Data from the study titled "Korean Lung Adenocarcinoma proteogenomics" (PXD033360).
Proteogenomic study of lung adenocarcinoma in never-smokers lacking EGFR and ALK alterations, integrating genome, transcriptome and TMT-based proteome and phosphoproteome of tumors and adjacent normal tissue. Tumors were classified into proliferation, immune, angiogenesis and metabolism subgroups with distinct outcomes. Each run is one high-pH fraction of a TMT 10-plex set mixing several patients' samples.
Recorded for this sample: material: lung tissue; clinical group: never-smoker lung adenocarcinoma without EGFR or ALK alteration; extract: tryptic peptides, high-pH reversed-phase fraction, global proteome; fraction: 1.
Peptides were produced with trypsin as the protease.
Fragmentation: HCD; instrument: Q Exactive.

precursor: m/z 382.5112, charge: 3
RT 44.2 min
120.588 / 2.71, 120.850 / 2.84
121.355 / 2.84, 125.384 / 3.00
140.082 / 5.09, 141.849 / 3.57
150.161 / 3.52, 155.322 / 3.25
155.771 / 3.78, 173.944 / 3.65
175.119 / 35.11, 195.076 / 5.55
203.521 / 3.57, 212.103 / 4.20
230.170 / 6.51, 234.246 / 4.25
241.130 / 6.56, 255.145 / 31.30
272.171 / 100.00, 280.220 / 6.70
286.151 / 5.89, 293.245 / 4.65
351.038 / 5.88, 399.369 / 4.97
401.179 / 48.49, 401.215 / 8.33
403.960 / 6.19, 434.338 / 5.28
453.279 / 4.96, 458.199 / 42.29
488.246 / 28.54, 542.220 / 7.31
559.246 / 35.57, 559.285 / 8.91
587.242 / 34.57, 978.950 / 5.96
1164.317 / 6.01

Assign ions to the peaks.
{"272.171": "y_2", "401.179": "b_3", "458.199": "b_4", "559.246": "a_5", "175.119": "y_1", "587.242": "b_5", "255.145": "y_2-NH3", "488.246": "y_4", "559.285": "y_5", "401.215": "y_3", "286.151": "b_2"}

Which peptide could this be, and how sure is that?
REDGEASEPR (99%)

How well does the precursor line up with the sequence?
Calc. m/z 382.5109, error +0.8 ppm.